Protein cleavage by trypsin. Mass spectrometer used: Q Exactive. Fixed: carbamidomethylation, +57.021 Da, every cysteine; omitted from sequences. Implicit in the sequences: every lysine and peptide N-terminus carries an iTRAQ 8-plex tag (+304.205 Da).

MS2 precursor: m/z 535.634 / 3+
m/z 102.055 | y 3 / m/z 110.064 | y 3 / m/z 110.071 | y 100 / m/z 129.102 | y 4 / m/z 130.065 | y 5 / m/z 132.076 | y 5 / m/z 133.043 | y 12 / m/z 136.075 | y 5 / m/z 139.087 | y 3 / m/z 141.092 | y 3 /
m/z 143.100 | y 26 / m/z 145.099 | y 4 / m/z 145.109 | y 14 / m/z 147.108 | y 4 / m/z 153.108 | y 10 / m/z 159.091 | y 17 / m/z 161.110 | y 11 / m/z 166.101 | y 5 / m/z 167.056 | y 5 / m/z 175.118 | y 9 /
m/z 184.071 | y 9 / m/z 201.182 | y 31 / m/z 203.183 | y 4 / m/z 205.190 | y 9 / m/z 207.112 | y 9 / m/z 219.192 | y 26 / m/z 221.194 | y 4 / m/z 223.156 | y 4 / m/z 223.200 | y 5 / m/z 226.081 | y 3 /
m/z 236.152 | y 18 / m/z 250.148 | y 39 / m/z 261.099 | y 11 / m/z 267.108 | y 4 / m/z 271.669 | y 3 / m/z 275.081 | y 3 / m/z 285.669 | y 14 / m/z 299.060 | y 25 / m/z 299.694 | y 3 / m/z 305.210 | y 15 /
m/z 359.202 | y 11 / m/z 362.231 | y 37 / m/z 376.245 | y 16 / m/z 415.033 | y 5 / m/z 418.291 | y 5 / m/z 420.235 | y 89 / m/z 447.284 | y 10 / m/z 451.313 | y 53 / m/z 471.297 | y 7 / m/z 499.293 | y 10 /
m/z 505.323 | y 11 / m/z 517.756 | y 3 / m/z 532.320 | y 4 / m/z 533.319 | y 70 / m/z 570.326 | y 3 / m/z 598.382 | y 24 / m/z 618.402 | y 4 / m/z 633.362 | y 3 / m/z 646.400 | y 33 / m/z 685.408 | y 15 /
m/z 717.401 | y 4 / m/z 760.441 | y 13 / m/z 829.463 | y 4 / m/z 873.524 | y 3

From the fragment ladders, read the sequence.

In neutral form, the 3+ precursor at m/z 535.634 has a mass of 1603.880 Da.

y fragments, read from the C-terminus, starting with one water and one proton (19.018):
y1 451.313: +432.295 = K(+304.21)
y2 598.382: +147.069 = F
y3 685.408: +87.026 = S
The gap from the last y ion to the whole peptide (MH+) is 919.48, which corresponds to residues left unassigned

Here is the b series, read from the N-terminus and starting from a proton (1.007):
b1 420.235: +419.228 = D with the terminal +304.21
b2 533.319: +113.084 = L/I
b3 646.400: +113.081 = L/I
b4 760.441: +114.041 = N

b 760.441 plus y 685.408 differs from the neutral mass plus two protons by 160.05 = C(+57.02)

Matched to DLLNCSFK, 1603.885 Da calc. These steps cannot tell L from I.

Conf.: 0.99
Ion assignments:
133.043 → imm. C(cam)
299.694 → y2++
305.210 → intact tag
420.235 → b1+
451.313 → y1+
505.323 → a2+
533.319 → b2+
598.382 → y2+
618.402 → a3+
646.400 → b3+
685.408 → y3+
760.441 → b4+